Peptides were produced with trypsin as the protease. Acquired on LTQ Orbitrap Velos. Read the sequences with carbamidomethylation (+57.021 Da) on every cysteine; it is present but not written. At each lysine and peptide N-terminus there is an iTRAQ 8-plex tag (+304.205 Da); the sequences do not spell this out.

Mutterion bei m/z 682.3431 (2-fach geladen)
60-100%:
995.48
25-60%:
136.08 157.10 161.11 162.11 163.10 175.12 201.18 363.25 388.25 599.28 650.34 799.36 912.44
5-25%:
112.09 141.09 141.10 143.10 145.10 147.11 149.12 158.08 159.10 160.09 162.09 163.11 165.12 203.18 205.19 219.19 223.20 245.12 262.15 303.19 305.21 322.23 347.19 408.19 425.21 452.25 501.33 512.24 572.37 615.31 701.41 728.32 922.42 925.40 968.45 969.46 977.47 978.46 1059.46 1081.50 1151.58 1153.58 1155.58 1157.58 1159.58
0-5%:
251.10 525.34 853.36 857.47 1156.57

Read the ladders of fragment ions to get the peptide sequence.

The precursor ion (m/z 682.3431, charge 2+) has a neutral mass of 1362.672 Da.

y ladder, starting at 19.018 for water plus a proton, read from the C-terminus:
y1 175.12: +156.10 = R
y2 262.15: +87.03 = S
y3 425.21: +163.06 = Y
y4 512.24: +87.03 = S
y5 599.28: +87.04 = S
y6 728.32: +129.04 = E
y7 799.36: +71.04 = A
y8 912.44: +113.08 = L/I
Subtracting the last y ion from MH+: 451.24 = M(+15.99) with the terminal +304.21

The peptide M[Oxidation]LAESSYSR is the match, with a theoretical mass of 1362.676 Da. Caveat: nothing in these steps tells L from I.

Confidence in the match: 99%
Identified fragments: 175.12 y1, 650.34 p-CH4SO^2, 799.36 y7, 912.44 y8, 599.28 y5, 136.08 Imm-Y, 245.12 y2-NH3, 452.25 b1, 728.32 y6, 112.09 Imm-R-NH3, 512.24 y4, 262.15 y2, 572.37 b3-CH4SO, 408.19 y3-NH3, 501.33 b2-CH4SO, 701.41 b4-CH4SO, 425.21 y3